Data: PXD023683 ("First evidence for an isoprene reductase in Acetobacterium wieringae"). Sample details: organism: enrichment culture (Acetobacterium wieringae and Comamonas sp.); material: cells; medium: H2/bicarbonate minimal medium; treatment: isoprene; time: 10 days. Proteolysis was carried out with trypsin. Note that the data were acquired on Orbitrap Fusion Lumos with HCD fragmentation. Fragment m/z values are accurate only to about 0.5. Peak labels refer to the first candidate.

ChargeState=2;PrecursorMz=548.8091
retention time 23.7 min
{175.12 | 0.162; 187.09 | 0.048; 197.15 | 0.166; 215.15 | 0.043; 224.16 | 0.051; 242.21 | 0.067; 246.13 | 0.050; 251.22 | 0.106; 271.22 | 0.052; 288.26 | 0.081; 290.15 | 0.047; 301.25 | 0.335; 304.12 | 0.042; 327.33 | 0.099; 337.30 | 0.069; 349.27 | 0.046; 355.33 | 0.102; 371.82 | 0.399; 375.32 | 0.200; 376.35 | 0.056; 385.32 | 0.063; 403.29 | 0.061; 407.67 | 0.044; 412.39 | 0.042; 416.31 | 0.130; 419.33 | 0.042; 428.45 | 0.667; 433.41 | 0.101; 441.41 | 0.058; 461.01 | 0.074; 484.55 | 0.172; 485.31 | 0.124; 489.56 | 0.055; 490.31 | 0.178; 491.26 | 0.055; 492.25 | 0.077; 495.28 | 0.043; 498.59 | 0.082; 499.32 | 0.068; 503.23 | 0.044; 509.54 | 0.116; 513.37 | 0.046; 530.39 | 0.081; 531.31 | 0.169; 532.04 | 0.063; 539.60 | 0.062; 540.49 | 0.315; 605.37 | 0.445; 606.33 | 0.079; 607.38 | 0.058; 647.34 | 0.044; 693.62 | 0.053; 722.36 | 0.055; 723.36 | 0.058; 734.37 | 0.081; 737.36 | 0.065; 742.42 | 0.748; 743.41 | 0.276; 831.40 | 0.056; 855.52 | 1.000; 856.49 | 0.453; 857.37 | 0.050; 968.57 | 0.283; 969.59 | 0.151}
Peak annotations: 175.12: y(1) +R | 288.26: y(2) +L | 375.32: y(3) +S | 490.31: y(4) +D | 605.37: y(5) +D | 742.42: y(6) +H | 371.82: y(6)^2 | 855.52: y(7) +L | 428.45: y(7)^2 | 968.57: y(8) +I | 242.21: b(2) +KI | 355.33: b(3) +L | 492.25: b(4) +H | 607.38: b(5) +D | 722.36: b(6) +D | 271.22: y(2)-NH3 | 224.16: b(2)-H2O | 337.30: b(3)-H2O | 327.33: a(3) | 376.35: y(3) iso1 | 491.26: y(4) iso1 | 606.33: y(5) iso1 | 743.41: y(6) iso1 | 856.49: y(7) iso1 | 969.59: y(8) iso1
Leading candidate: KILHDDSLR
How sure: firm
Formula: C47H81N15O15
Intensity explained: 64%
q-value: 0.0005
Neutral mass: 1095.604 Da